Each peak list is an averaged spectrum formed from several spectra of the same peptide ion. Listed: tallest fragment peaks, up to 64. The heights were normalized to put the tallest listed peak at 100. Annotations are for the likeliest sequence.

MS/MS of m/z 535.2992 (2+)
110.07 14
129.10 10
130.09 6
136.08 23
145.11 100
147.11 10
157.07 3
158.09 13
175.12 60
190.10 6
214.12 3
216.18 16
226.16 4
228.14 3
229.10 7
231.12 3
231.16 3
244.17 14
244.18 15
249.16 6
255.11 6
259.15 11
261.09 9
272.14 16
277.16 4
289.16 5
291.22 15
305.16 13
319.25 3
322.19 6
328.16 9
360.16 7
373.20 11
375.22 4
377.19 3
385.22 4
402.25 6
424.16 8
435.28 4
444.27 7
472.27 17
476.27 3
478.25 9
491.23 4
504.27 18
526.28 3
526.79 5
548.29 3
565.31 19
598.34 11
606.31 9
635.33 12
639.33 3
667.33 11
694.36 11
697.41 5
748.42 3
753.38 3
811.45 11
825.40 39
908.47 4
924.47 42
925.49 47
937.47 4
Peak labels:
175.12 → y1 +R
322.19 → y2 +F
435.28 → y3 +I
598.34 → y4 +Y
697.41 → y5 +V
811.45 → y6 +N
259.15 → b1 +[+144.1021]-N
373.20 → b2 +N
472.27 → b3 +V
635.33 → b4 +Y
748.42 → b5 +I
158.09 → y1-NH3
305.16 → y2-NH3
231.16 → a1
444.27 → a3
526.79 → precursor-NH3++
377.19 → int(NVY)
136.08 → immonium Y
145.11 → cleaved tag
Candidates:
#1 [+144.1021]-NNVYIFR	high
Mods: an iTRAQ 4-plex tag on the N-terminus
Chemical formula: C47[13C]3H76N13[15N]O12
Intensity explained: 42%
Bonds covered: 6 of 6
Stretches of unproven order: none

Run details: Source species: Plasmodium falciparum. Tandem mass spectra were obtained by HCD.